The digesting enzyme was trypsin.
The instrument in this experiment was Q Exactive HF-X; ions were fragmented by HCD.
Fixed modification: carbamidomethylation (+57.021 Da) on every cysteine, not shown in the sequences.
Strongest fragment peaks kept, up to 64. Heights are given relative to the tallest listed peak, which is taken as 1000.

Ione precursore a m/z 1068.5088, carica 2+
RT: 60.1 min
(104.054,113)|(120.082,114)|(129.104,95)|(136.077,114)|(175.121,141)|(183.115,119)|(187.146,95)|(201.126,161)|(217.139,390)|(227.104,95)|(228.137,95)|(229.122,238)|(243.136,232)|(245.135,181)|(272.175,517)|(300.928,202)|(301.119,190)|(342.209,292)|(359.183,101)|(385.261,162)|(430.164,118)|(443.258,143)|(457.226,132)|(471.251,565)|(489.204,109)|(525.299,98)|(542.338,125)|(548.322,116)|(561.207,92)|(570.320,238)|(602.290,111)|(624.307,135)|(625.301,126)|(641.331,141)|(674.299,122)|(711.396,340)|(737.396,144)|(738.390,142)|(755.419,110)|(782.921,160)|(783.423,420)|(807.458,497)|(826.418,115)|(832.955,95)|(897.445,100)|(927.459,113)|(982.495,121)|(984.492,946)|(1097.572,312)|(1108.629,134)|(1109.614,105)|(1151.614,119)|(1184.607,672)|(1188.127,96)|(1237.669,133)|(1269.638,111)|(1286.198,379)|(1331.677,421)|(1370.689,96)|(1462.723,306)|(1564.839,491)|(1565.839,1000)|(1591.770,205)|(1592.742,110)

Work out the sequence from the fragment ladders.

The 2+ precursor ion, m/z 1068.5088, has neutral mass 2135.003 Da.

The y ladder begins at 19.018 (water plus a proton) and is read from the C-terminus:
y1 175.121: +156.103 = R
y2 272.175: +97.054 = P
y3 385.261: +113.086 = L/I
y4 548.322: +163.061 = Y
y5 711.396: +163.074 = Y
y6 826.418: +115.022 = D
y7 927.459: +101.041 = T
y8 984.492: +57.033 = G
y9 1097.572: +113.080 = L/I
y10 1184.607: +87.035 = S
y11 1331.677: +147.070 = F
y12 1462.723: +131.046 = M
y13 1591.770: +129.047 = E
From: last y ion; to: whole peptide (MH+); difference: 544.24 = an unassigned stretch

b series, N-terminal end first, starting from the mass of a proton (1.007):
b2 245.135: +244.128 = a gap that may be F + P, or L/I + M (this step gives no order)
b3 359.183: +114.048 = N

The complement of y 1591.770 lies 186.06 from b 359.183: a gap that may be W, or A + D, or E + G (this step gives no order)

Together the steps give {244.128}N{186.06}EMFSLGTDYYLPR, with each open stretch written as its mass. Mass does not tell L from I, so L stands for either.

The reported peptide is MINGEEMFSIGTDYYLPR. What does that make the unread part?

MI accounts for the 244.128 gap (calc. 244.125).
GE accounts for the 186.06 gap (calc. 186.064).
Calculated mass 2134.970 Da; observed 2135.003 Da.

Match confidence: confident
Matched peaks: 175.121: y1 | 272.175: y2 | 385.261: y3 | 548.322: y4 | 711.396: y5 | 826.418: y6 | 927.459: y7 | 984.492: y8 | 1097.572: y9 | 1184.607: y10 | 1331.677: y11 | 1462.723: y12 | 1591.770: y13 | 245.135: b2 | 359.183: b3 | 217.139: a2 | 301.119: int. NGE | 430.164: int. NGEE | 104.054: immonium M | 120.082: immonium F | 136.077: immonium Y